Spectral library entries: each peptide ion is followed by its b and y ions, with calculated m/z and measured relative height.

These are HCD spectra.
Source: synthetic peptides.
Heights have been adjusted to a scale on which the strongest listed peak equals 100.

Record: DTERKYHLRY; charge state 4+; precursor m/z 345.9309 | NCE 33
182.08	48	y1
294.67	32	y4²⁺
338.18	34	y2
345.87	9	y7³⁺
376.20	9	y5²⁺
388.88	20	y8³⁺
422.56	17	y9³⁺
440.25	5	y6²⁺
451.27	100	y3
518.30	4	y7²⁺
582.82	9	y8²⁺
588.33	53	y4
751.39	10	y5

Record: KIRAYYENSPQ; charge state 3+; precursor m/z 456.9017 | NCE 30
147.08	54	y1
244.13	100	y2
331.16	6	y3
398.23	15	b6²⁺
462.75	26	b7²⁺
519.77	56	b8²⁺
563.29	71	b9²⁺
611.81	7	b10²⁺
632.39	9	b5
795.45	9	b6
924.49	15	b7
1038.54	7	b8

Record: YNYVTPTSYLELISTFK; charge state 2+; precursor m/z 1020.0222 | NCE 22
278.11	37	b2
294.18	2	y2
395.23	2	y3
441.18	71	b3
482.26	25	y4
540.25	51	b4
595.34	3	y5
641.29	64	b5
699.88	5	y12²⁺
708.43	4	y6
750.40	9	y13²⁺
837.47	2	y7
839.39	2	b7
881.47	19	y15²⁺
926.43	4	b8
950.56	5	y8
1113.62	6	y9
1200.65	5	y10
1301.70	2	y11
1398.75	100	y12
1444.70	2	b12
1499.80	50	y13
1557.78	2	b13
1598.87	8	y14

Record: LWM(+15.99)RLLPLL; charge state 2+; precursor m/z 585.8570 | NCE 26
132.10	6	y1
245.19	4	y2
300.17	4	b2
342.24	60	y3
358.70	2	b5²⁺
415.24	12	b6²⁺
455.32	4	y4
463.77	48	b7²⁺
520.31	14	b8²⁺
529.32	2	y8²⁺
603.31	2	b4
716.39	10	b5
724.51	2	y6
829.48	100	b6
871.54	13	y7
926.53	2	b7
1039.61	13	b8
1057.62	3	y8